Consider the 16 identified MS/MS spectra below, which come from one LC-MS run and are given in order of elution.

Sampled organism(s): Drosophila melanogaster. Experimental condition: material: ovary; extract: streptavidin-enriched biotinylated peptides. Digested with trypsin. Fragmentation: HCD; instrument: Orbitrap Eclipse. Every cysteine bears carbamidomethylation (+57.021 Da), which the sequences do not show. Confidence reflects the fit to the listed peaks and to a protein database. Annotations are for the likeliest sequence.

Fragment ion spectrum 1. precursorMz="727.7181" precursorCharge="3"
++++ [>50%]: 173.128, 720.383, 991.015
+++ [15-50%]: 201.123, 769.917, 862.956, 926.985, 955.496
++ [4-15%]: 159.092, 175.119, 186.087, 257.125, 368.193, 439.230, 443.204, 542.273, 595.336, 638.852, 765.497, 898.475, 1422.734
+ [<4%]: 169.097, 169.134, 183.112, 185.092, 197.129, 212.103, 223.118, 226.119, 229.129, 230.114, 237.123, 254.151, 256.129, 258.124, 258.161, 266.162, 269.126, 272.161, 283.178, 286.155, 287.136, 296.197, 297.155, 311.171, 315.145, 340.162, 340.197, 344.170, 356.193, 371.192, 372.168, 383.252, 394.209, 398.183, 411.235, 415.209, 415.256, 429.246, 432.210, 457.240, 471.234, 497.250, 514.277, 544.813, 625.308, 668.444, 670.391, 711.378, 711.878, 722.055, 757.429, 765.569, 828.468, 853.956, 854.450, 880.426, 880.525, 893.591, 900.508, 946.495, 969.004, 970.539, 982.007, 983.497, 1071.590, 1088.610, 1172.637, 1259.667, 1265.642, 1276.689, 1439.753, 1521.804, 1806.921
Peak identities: immonium W 159.09, a2 173.13, y1 175.12, b2-18 183.11, internal-AGG 186.09, b2 201.12, internal-AAS-18 212.10, internal-AAS 230.11, b3-18 254.15, internal-AGGA 257.13, internal-AW 258.12, internal-WV-28 258.16, b3 272.16, internal-WV 286.16, b4-18 311.17, internal-GAW 315.15, b5-18 368.19, internal-GGAW 372.17, a6 429.25, b6-18 439.23, b6 457.24, y11(2+) 544.81, y12(2+) 595.34, b7-18 625.31, y13(2+) 638.85, y14-18(2+) 711.38, y14-18(2+)+i 711.88, y14(2+) 720.38, y7-17 757.43, y15(2+) 769.92, y8-17 828.47, y16-18(2+) 853.96, y16-17(2+) 854.45, y16(2+) 862.96, y17(2+) 898.48, y18(2+) 926.99, y19-18(2+) 946.50, y19(2+) 955.50, y10-17 970.54, y20-18(2+) 982.01, y20(2+) 991.02, y11-17 1071.59, y11 1088.61, y12-17 1172.64, y13-17 1259.67, y13 1276.69, y14-17 1422.73, y14 1439.75, y15-17 1521.80
Leading candidate: TVAGGAWVYSTTAAASVRSAVR - confident
Error: -0.6 ppm
Bond coverage: 11 of 21

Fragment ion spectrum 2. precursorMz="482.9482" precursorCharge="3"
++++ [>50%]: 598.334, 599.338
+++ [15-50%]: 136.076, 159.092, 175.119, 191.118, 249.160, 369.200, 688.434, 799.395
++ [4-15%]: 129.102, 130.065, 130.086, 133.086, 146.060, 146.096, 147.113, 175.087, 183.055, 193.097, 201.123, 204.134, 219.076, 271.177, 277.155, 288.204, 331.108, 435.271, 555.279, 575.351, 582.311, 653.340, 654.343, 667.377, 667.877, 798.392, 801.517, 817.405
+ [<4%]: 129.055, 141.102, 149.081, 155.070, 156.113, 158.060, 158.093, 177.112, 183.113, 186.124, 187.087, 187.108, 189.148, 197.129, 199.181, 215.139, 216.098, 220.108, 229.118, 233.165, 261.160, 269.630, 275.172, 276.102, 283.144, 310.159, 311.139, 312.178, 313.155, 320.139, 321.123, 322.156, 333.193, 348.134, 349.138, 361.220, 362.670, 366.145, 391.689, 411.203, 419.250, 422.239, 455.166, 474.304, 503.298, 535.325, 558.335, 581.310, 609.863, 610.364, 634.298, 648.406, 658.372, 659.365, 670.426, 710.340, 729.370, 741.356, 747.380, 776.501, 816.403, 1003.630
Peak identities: y1-18 129.10, y1-17 130.09, y1 147.11, y2-18 186.12, y2-17 187.11, a2 201.12, y2 204.13, b2 229.12, y3 275.17, y4 422.24, y5 535.33, y11(2+) 609.86, y11(2+)+i 610.36, y6 648.41, y12-18(2+) 658.37, y12(2+) 667.38, y12(2+)+i 667.88, y7 776.50, y9 1003.63
Leading candidate: LDSQNLKLLFAGK - probable
Error: -1.0 ppm
Bond coverage: 10 of 12

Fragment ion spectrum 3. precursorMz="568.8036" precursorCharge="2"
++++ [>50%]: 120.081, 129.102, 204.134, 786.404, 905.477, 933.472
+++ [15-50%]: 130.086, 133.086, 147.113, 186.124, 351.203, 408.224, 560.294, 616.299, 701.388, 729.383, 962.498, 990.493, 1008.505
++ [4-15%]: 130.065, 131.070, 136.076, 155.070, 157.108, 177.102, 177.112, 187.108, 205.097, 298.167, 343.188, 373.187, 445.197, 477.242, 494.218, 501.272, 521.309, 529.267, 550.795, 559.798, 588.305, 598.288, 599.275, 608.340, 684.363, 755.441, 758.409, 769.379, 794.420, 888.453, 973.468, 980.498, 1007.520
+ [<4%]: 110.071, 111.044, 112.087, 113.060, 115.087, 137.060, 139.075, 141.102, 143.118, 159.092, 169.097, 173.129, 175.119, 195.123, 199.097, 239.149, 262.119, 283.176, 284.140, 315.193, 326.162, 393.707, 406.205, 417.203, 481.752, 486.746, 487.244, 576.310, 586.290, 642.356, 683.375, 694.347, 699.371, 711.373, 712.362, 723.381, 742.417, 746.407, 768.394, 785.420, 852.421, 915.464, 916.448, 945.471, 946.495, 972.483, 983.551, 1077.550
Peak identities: immonium R-17 112.09, immonium F 120.08, y1-18 129.10, y1-17 130.09, y1 147.11, immonium W 159.09, internal-GF-28 177.10, y2-18 186.12, y2-17 187.11, y2 204.13, internal-GF 205.10, internal-GFG 262.12, a2 315.19, b2-17 326.16, b2 343.19, y3 351.20, b6(2+) 393.71, y4 408.22, y8-18(2+) 481.75, b8-18(2+) 486.75, b8-18(2+)+i 487.24, a3 501.27, y5 521.31, b3 529.27, precursor-18(2+) 559.80, precursor-17(2+) 560.29, a4 588.31, b4-18 598.29, b4-17 599.28, y6 608.34, b4 616.30, a5 701.39, b5-18 711.37, b5-17 712.36, b5 729.38, a6 758.41, b6-18 768.39, b6-17 769.38, b6 786.40, y7 794.42, a7 905.48, b7-18 915.46, b7-17 916.45, b7 933.47, a8 962.50, b8-18 972.48, b8-17 973.47, y8 980.50, b8 990.49
Leading candidate: RWWSIGFGK - confident
Error: -0.0 ppm
Bond coverage: 8 of 8
Apparently also in the isolation window: ALRTEAIVEFVASGSR, charge 3, m/z 569.31; its peaks: y1 175.12, y4 406.21, y5 477.24, y6 576.31, b6 642.36, y7 723.38, b7 755.44, y8 852.42, b9 983.55

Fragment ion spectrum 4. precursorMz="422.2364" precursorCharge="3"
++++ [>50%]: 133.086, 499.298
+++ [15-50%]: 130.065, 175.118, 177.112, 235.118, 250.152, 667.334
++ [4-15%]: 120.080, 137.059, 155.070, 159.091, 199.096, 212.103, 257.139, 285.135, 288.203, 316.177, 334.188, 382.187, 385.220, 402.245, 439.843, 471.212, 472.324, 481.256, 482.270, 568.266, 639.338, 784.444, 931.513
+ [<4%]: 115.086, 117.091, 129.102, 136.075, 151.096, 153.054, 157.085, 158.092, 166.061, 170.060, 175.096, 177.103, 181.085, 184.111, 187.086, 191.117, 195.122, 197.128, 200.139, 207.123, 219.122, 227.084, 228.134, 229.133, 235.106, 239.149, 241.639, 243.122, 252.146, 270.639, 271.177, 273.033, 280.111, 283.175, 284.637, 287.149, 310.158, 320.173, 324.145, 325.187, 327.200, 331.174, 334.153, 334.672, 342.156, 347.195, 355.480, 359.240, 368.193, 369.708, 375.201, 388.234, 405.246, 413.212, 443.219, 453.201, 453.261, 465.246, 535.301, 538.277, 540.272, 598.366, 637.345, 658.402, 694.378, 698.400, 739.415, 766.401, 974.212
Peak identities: immonium F 120.08, y1-17 158.09, immonium W 159.09, y1 175.12, b2 197.13, internal-NL-28 200.14, internal-PH-28 207.12, internal-PN 212.10, internal-NL 228.13, internal-PH 235.12, y4-17(2+) 241.64, y4(2+) 250.15, internal-HF-28 257.14, y2-17 271.18, internal-HF 285.14, y2 288.20, b3-18 316.18, internal-PNL 325.19, internal-FW 334.15, b3 334.19, internal-PHF 382.19, y3-17 385.22, y3 402.25, a4 453.26, internal-HFW 471.21, b4 481.26, y4-17 482.27, y4 499.30, internal-PHFW 568.27, y5 598.37, a5 639.34, b5 667.33, b6 766.40, y6 784.44, y7 931.51
Leading candidate: VPHFWVPNLR - confident
Error: -0.2 ppm
Bond coverage: 8 of 9

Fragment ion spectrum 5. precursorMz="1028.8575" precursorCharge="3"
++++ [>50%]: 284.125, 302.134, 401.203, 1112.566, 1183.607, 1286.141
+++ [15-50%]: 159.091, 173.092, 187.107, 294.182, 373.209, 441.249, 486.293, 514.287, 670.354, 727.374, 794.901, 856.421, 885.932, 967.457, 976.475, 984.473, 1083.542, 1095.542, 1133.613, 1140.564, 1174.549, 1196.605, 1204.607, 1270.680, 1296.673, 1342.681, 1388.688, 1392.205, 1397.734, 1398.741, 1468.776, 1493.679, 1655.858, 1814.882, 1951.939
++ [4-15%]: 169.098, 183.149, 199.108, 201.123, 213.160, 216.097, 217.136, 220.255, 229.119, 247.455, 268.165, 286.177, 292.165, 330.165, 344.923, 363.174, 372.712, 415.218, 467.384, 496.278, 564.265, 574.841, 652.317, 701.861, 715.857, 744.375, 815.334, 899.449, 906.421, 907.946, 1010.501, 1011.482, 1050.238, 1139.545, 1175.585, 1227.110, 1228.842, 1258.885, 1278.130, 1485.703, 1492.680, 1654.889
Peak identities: immonium W 159.09, b2 173.09, internal-EV-28 201.12, internal-VI 213.16, internal-NT 216.10, internal-EV 229.12, internal-ATI-18 268.17, b3-18 284.13, internal-ATI 286.18, internal-YK 292.17, y2 294.18, b3 302.13, internal-TEV 330.17, a4 373.21, b4 401.20, y3 441.25, a5 486.29, b5-18 496.28, b5 514.29, y6 670.35, b12(2+) 715.86, y7 727.37, y8 856.42, b15-18(2+) 885.93, y16(2+) 907.95, y9-17 967.46, y17(2+) 976.48, y9 984.47, y19(2+) 1083.54, y10-17 1095.54, y10 1112.57, b10 1133.61, y20(2+) 1140.56, y11 1183.61, y21(2+) 1204.61, b11 1270.68, b23-18(2+) 1278.13, y22(2+) 1286.14, y23(2+) 1342.68, y24(2+) 1392.21, y13 1397.73, y13+i 1398.74, y14 1468.78, y16 1814.88, y17 1951.94
Leading candidate: ATEVIYKNTLHCWATIAKQEGTGAFFK - confident
Error: -1.0 ppm
Bond coverage: 20 of 26

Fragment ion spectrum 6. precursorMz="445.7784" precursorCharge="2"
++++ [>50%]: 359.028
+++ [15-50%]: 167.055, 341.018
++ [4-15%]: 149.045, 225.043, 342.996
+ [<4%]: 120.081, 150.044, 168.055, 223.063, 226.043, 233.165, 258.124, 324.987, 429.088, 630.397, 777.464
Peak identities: immonium F 120.08, a2 233.17, y5 630.40, y6 777.46
Leading candidate: IFAWLLK - probable
Error: -0.4 ppm
Bond coverage: 2 of 6

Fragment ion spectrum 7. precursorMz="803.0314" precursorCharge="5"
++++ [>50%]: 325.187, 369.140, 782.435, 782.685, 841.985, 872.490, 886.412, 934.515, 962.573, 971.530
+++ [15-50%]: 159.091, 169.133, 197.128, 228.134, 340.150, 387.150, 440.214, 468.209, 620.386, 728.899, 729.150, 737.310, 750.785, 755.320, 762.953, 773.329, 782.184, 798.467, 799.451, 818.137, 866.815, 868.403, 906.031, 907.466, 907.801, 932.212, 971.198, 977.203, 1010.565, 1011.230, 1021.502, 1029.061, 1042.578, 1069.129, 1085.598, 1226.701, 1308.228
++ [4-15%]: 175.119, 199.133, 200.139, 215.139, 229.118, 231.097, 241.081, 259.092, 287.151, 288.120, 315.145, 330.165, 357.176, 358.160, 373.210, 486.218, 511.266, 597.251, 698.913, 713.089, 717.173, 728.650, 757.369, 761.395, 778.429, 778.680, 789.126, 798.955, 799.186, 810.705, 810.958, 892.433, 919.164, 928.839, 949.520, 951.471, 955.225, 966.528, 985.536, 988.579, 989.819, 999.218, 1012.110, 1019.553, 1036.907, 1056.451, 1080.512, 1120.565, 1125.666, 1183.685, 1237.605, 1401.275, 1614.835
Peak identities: immonium W 159.09, internal-PV-28 169.13, y1 175.12, internal-PV 197.13, internal-KA 200.14, internal-QV 228.13, internal-VE 229.12, a2 231.10, b2-18 241.08, b2 259.09, internal-QW-28 287.15, internal-ETG 288.12, internal-QW 315.15, internal-PVQ 325.19, internal-VET 330.17, internal-EQV 357.18, b3-18 369.14, b3 387.15, b4-18 468.21, b4 486.22, internal-PVQW 511.27, b5-18 597.25, y11(2+) 620.39, y20(3+) 713.09, y21(3+) 750.79, b7-18 755.32, y14(2+) 762.95, b7 773.33, y22(3+) 789.13, y15(2+) 798.47, y23(3+) 818.14, y16(2+) 841.99, b8-18 868.40, y24(3+) 872.49, b8 886.41, y17(2+) 906.03, y25(3+) 934.52, y18(2+) 962.57, y26(3+) 977.20, y19(2+) 1012.11, y28(3+) 1042.58, y20(2+) 1069.13, y21(2+) 1125.67, y23(2+) 1226.70, y24(2+) 1308.23, y25(2+) 1401.28
Leading candidate: EEQVETGLPVQWYSDINVIKSAGVELRGLKANLAQR - confident
Error: -0.5 ppm
Bond coverage: 20 of 35

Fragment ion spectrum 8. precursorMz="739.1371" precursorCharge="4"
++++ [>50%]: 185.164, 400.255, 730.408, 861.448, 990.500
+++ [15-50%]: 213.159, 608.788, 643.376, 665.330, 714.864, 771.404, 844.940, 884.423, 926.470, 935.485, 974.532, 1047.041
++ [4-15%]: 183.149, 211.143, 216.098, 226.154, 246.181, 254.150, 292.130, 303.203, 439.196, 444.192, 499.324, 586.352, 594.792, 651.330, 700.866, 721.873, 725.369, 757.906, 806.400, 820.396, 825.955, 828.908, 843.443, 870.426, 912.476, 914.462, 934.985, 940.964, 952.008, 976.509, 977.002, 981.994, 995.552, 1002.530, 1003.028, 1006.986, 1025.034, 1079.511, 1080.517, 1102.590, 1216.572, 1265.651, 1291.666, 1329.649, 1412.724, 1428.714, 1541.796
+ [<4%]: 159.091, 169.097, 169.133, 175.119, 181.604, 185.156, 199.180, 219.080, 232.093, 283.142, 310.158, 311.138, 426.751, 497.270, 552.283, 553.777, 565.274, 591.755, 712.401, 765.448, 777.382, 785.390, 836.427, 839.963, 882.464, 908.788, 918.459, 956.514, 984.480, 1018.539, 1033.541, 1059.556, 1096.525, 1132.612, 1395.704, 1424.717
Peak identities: a2 185.16, b2 213.16, internal-SQ 216.10, internal-MS 219.08, internal-SGS 232.09, y2 246.18, internal-VPG 254.15, internal-FY-28 283.14, internal-YQ 292.13, y3 303.20, internal-FY 311.14, y4 400.26, internal-FYQ 439.20, y5 499.32, internal-IFYQ 552.28, y6 586.35, y7 643.38, y8-18 712.40, b12(2+) 714.86, y8 730.41, b13(2+) 771.40, b14-17(2+) 836.43, y9-18 843.44, b14(2+) 844.94, y9 861.45, y24(3+) 914.46, b15(2+) 926.47, y10-18 956.51, y10 974.53, b16-17(2+) 981.99, b16(2+) 990.50, b17(2+) 1047.04, y11 1102.59, y12 1265.65, b11 1291.67, y13-17 1395.70, y13 1412.72, b12 1428.71, b13 1541.80
Leading candidate: VISQQSLERSYHIFYQIMSGSVPGVK - confident
Error: +0.9 ppm
Bond coverage: 15 of 25

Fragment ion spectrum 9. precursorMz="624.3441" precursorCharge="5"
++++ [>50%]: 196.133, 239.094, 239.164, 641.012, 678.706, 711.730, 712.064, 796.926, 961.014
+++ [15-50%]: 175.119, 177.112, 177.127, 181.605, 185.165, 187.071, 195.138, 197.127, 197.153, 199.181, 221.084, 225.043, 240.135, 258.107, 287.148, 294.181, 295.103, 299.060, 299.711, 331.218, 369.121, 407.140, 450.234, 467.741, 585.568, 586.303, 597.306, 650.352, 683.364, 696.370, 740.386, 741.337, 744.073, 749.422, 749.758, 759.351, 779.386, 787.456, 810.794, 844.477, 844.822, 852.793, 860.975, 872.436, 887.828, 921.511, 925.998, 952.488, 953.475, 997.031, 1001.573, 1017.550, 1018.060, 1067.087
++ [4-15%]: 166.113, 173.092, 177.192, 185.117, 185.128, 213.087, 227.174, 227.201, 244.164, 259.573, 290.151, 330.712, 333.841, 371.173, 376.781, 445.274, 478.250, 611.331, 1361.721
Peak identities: y2(2+) 166.11, y1 175.12, internal-GEA 258.11, y2 331.22, y17(3+) 641.01, y18(3+) 678.71, y12(2+) 683.36, y19(3+) 711.73, y19(3+)+i 712.06, y13(2+) 740.39, b8-18 741.34, y20(3+) 749.42, y20(3+)+i 749.76, b8 759.35, y14(2+) 796.93, y22(3+) 810.79, y23(3+) 844.48, y15(2+) 860.98, b9 872.44, y17(2+) 961.01, y18(2+) 1017.55, y18(2+)+i 1018.06, y19(2+) 1067.09
Leading candidate: VGEATETALIVLAEKLNSFSVNKSGLDRR - probable
Error: +0.4 ppm
Bond coverage: 13 of 28

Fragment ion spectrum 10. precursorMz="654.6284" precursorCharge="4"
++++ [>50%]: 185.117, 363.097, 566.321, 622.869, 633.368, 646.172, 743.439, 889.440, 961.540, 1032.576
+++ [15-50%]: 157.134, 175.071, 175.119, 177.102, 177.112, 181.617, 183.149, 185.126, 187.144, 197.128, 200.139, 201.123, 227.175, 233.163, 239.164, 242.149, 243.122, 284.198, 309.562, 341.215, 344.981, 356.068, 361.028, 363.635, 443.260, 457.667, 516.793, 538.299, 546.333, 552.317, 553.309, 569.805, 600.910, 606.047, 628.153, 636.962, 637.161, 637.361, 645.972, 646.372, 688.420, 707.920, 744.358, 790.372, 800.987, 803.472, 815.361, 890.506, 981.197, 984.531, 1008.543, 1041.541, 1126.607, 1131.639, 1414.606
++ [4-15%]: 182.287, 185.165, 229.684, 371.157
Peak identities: internal-IA-28 157.13, a2 175.07, y1 175.12, internal-IA 185.13, internal-AK 200.14, internal-IS 201.12, internal-II 227.18, internal-IAG 242.15, internal-GII 284.20, b3 363.10, y11(2+) 516.79, y5 546.33, b16(3+) 552.32, y12(2+) 566.32, y13(2+) 622.87, y6 633.37, y15(2+) 707.92, y16(2+) 743.44, b7 790.37, y8 803.47, b8 889.44, y9 890.51, y10 961.54, y11 1032.58, y12 1131.64
Leading candidate: SDCVSKLVKIAGIIVAASGISAKATR - confident
Error: +0.2 ppm
Bond coverage: 14 of 25

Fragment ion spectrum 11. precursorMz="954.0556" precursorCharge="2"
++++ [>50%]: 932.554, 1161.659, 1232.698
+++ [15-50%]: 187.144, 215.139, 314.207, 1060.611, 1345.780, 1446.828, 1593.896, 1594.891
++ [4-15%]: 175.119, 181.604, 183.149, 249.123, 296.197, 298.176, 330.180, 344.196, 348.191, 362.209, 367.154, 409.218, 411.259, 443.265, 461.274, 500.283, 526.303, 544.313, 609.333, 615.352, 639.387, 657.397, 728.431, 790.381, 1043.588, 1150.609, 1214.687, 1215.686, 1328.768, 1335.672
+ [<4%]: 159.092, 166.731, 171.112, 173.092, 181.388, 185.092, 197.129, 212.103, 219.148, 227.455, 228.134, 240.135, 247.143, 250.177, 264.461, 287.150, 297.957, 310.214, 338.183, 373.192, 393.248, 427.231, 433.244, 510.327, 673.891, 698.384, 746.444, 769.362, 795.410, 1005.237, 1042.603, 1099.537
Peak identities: internal-AT 173.09, y1 175.12, a2 187.14, b2-18 197.13, b2 215.14, internal-VF-28 219.15, internal-VF 247.14, internal-FT 249.12, b3-18 296.20, b3 314.21, internal-VFT-18 330.18, y2 338.18, internal-FTL-18 344.20, internal-VFT 348.19, internal-FTL 362.21, y3 409.22, internal-PILS 411.26, internal-FTLA 433.24, b4-18 443.27, b4 461.27, b5-18 544.31, y5 609.33, b6-18 657.40, b7-18 728.43, b7 746.44, y8 932.55, y9-18 1042.60, y9-17 1043.59, y9 1060.61, y10 1161.66, y11-18 1214.69, y11-18+i 1215.69, y11 1232.70, y12 1345.78, y13 1446.83, y14 1593.90, y14+i 1594.89
Leading candidate: TIVFTLATQPILSLAYR - confident
Error: +2.0 ppm
Bond coverage: 12 of 16

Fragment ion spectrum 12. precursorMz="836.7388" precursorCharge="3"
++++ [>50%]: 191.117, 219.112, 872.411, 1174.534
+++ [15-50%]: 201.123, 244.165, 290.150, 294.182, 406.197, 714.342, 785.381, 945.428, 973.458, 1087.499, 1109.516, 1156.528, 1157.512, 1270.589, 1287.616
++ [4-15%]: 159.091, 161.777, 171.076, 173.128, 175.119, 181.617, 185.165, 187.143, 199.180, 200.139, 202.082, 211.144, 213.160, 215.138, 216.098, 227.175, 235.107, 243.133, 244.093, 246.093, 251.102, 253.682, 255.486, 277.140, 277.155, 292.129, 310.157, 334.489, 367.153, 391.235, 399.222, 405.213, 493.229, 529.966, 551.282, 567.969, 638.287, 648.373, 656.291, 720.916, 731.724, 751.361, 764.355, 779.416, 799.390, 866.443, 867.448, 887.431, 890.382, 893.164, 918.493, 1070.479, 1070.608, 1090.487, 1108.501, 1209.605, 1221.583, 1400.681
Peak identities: internal-IS-28 173.13, a2 191.12, internal-LI-28 199.18, internal-IS 201.12, internal-SN 202.08, internal-LE-28 215.14, internal-NT 216.10, b2 219.11, internal-LI 227.18, internal-AY 235.11, internal-LE 243.13, internal-YS 251.10, y2-17 277.16, b3 290.15, internal-YQ 292.13, y2 294.18, y3-18 405.21, y3-17 406.20, internal-SYLE 493.23, y4 551.28, y5 714.34, y6 785.38, y7 872.41, b8 945.43, y8 973.46, y9-17 1070.48, y9 1087.50, b9-18 1090.49, b9 1108.50, y10-18 1156.53, y10-17 1157.51, y10 1174.53, b10 1221.58, y11-17 1270.59, y11 1287.62
Leading candidate: AFAYSYLEYLISNTSAYQEFK - confident
Error: +2.0 ppm
Bond coverage: 13 of 20

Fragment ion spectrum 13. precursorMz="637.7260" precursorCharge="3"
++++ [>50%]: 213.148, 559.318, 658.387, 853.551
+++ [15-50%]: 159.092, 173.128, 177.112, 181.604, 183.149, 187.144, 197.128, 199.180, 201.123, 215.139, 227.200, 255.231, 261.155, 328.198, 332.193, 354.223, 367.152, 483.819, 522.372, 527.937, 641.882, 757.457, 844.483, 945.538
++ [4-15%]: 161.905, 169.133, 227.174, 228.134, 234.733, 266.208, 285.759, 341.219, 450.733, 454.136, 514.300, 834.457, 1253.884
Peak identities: a2 187.14, b2-18 197.13, b2 215.14, internal-GGL 228.13, y3 261.16, y4 332.19, internal-AIGV 341.22, b10(2+) 483.82, y7 559.32, y8 658.39, y9 757.46, y10 844.48, b9 853.55, y11 945.54
Leading candidate: TLAVKAIGVITSVVGGLAGGK - probable
Error: -0.1 ppm
Bond coverage: 9 of 20

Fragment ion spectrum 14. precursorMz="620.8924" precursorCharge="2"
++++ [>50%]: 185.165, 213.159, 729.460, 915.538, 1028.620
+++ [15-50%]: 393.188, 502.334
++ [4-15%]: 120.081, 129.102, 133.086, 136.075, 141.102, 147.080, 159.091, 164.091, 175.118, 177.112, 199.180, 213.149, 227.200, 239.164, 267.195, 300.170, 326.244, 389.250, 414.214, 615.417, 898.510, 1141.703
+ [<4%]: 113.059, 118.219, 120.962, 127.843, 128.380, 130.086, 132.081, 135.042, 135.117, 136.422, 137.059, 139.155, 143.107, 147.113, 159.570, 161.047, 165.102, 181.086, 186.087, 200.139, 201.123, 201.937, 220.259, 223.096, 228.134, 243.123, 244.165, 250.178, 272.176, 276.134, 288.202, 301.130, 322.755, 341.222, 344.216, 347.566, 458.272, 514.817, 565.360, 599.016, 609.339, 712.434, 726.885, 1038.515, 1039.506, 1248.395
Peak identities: immonium W 159.09, y1 175.12, a2 185.17, internal-NL-28 200.14, b2 213.16, internal-NL 228.13, internal-IW-28 272.18, y2 288.20, internal-IW 300.17, internal-WN 301.13, b3 326.24, y3 389.25, internal-IWN 414.21, y7(2+) 458.27, y4 502.33, y8(2+) 514.82, b5-17 609.34, y5 615.42, y6-17 712.43, y6 729.46, y7-17 898.51, y7 915.54, y8 1028.62, y9 1141.70
Leading candidate: VLIWNLLTLR - confident
Error: -0.1 ppm
Bond coverage: 9 of 9

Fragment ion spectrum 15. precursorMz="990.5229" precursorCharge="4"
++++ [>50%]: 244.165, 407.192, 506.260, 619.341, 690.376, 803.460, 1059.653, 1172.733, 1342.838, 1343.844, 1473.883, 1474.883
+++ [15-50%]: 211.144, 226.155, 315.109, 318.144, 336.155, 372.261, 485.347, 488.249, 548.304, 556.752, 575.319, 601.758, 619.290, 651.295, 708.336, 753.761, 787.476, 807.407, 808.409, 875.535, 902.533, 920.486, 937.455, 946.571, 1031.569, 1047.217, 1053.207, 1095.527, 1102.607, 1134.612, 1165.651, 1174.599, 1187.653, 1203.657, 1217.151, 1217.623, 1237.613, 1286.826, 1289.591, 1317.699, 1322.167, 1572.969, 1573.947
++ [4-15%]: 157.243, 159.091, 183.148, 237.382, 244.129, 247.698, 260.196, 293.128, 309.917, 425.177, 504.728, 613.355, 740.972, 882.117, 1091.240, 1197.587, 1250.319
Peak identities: a2 183.15, b2 211.14, y2 260.20, y6 548.30, y7 619.34, y8 690.38, y9 803.46, y10 902.53, y11 1031.57, y12 1102.61, b10 1197.59, y13 1203.66, y35(3+) 1250.32, y26(2+) 1317.70, b23(2+) 1322.17
Leading candidate: LPVEELCQEVKNFDAAIVRSDTKITAEVLAAGSGSLK - probable
Error: -2.4 ppm
Bond coverage: 13 of 36
Apparently also in the isolation window: ATYAVMGLLIAYQVLKPK, charge 2, m/z 990.07; its peaks: y2 244.17, b3 336.16, y3 372.26, b4 407.19, b5 506.26, b8 807.41, y7 875.54, b9 920.49, y8 946.57, y9 1059.65, y10 1172.73, y12 1342.84, y13 1473.88

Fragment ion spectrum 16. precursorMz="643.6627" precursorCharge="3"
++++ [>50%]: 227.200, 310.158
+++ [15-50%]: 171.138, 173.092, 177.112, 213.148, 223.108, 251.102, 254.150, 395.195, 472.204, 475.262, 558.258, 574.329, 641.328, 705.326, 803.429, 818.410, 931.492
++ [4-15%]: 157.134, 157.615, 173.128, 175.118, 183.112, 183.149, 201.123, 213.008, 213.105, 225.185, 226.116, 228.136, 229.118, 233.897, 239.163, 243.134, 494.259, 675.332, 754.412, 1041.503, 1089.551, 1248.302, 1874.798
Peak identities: a2 223.11, b2 251.10, y3 395.20, y4-64 494.26, y4 558.26, y5-64 641.33, y5 705.33, y6-64 754.41, y6 818.41, y7 931.49
Leading candidate: SYLEFSLASLIFYTM[Oxidation]K - probable
Error: +1.1 ppm
Bond coverage: 6 of 15